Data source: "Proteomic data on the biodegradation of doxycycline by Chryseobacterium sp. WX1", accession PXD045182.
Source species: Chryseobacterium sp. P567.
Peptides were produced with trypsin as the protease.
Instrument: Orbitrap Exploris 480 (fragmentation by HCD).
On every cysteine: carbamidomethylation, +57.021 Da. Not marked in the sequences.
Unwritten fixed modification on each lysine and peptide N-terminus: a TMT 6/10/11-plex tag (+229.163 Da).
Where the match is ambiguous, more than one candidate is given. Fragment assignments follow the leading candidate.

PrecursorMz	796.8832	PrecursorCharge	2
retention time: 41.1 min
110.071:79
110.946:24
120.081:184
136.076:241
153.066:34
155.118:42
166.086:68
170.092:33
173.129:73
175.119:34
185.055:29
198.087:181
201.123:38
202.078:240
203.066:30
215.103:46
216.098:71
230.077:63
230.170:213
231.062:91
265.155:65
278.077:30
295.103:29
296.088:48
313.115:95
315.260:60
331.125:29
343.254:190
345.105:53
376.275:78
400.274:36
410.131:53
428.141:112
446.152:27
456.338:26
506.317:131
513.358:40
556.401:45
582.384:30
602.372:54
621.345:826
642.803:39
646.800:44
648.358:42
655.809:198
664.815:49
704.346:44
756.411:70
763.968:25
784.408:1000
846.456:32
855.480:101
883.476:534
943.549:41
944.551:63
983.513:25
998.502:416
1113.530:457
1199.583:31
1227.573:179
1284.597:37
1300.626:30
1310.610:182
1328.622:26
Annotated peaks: 166.086 y1 +F, 265.155 y2 +V, 343.254 b1 +L, 506.317 b2 +Y, 621.345 b3 +D, 784.408 b4 +Y, 883.476 b5 +V, 998.502 b6 +D, 1113.530 b7 +D, 1227.573 b8 +N, 1328.622 b9 +T, 1310.610 b9-H2O, 315.260 a1, 756.411 a4, 855.480 a5, 1199.583 a8, 1300.626 a9, 173.129 internal TV-CO, 198.087 internal NT-H2O, 201.123 internal TV, 203.066 internal DD-CO, 215.103 internal VD, 216.098 internal NT, 230.077 internal DN, 231.062 internal DD, 313.115 internal DNT-H2O, 331.125 internal DNT, 345.105 internal DDN, 446.152 internal DDNT, 120.081 imm F, 136.076 imm Y, 230.170 cleaved tag
Ranking:
1. LYDYVDDNTVF (very likely, 90%)
Mods: only the fixed ones | Elemental formula: C71[13C]4H106N13[15N]O24 | Monoisotopic mass: 1591.7609 Da | Mass error: -5.7 ppm | Intensity explained: 77% | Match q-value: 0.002 | Measured neutral mass: 1591.752 Da | Specificity: one end was not made by the enzyme | Order not fixed by the main ion series: none